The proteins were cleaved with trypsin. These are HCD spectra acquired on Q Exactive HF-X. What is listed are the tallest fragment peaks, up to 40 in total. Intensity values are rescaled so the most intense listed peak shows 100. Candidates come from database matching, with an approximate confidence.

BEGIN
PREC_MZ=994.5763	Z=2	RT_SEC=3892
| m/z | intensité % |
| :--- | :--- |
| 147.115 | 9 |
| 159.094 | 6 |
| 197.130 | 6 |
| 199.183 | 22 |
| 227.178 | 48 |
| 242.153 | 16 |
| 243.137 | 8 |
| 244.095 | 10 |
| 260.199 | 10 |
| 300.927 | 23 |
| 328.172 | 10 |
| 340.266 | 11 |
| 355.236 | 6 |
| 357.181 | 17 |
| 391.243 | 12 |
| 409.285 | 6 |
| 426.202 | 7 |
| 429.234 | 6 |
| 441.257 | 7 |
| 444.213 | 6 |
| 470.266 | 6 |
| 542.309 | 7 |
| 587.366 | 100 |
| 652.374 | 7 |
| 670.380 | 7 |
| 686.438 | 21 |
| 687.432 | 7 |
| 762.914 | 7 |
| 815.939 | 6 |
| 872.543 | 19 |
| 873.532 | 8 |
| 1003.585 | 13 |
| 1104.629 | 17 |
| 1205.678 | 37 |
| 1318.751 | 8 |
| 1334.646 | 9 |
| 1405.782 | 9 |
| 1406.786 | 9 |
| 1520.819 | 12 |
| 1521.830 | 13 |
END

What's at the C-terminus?
Lysine (K).

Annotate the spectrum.
- 147.115: y1
- 260.199: y2
- 391.243: y3
- 587.366: y5
- 686.438: y6
- 872.543: y8
- 1003.585: y9
- 1104.629: y10
- 1205.678: y11
- 1318.751: y12
- 1405.782: y13
- 1520.819: y14
- 227.178: b2
- 340.266: b3
- 670.380: b6
- 815.939: y15-18^2
- 652.374: b6-18
- 199.183: a2
- 197.130: internal-VP
- 242.153: internal-IQ
- 244.095: internal-QD
- 328.172: internal-PVM
- 355.236: internal-LIQ
- 357.181: internal-IQD
- 441.257: internal-PVML
- 444.213: internal-IQDS
- 470.266: internal-LIQD
- 1406.786: y13 M+1
- 1521.830: y14 M+1

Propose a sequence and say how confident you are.
LLIQDSITTMSVVPVMLK
Confidence: 0.99

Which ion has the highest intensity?
m/z 587.366: y5, the last 5 residues (PVMLK), charge 1+.

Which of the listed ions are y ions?
y1, y2, y3, y5, y6, y8, y9, y10, y11, y12, y13 and y14.

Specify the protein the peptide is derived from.
2-succinylbenzoate--CoA ligase (menE, A0AB35FVK8, Leuconostoc gelidum), residues 218 to 235; the same sequence is also encoded elsewhere (other genes: 1).